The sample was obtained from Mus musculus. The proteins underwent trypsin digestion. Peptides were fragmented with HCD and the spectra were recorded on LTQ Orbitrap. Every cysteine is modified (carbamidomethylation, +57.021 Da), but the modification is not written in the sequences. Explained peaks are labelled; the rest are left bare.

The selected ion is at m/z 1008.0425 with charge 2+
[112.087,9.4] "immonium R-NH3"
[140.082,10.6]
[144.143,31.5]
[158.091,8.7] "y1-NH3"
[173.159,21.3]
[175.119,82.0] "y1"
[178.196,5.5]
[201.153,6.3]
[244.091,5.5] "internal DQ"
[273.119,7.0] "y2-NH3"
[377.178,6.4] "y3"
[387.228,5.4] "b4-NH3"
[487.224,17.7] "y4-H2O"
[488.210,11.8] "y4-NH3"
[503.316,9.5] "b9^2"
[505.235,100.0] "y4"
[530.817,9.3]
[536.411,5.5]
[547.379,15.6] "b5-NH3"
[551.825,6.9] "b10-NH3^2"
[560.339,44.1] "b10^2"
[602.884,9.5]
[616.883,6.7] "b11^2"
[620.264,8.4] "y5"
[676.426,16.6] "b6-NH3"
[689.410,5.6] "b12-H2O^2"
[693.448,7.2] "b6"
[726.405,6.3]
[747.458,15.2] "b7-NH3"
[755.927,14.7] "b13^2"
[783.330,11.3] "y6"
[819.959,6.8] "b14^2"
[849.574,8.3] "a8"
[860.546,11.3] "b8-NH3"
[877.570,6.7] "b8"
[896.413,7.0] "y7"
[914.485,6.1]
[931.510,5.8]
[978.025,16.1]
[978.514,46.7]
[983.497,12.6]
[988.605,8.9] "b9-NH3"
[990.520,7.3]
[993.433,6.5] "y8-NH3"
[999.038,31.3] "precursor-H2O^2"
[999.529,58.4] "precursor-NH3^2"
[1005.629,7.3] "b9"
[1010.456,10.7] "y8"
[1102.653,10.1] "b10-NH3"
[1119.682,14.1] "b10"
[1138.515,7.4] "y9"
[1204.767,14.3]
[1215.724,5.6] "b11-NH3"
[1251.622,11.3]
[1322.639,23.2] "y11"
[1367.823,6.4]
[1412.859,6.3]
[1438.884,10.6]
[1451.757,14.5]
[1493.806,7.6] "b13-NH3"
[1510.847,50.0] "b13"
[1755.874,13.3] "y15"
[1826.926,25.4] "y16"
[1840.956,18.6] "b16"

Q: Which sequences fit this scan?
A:
1) [+32.0564]-RASGK[+32.0564]EALQNIYDQSDR 90%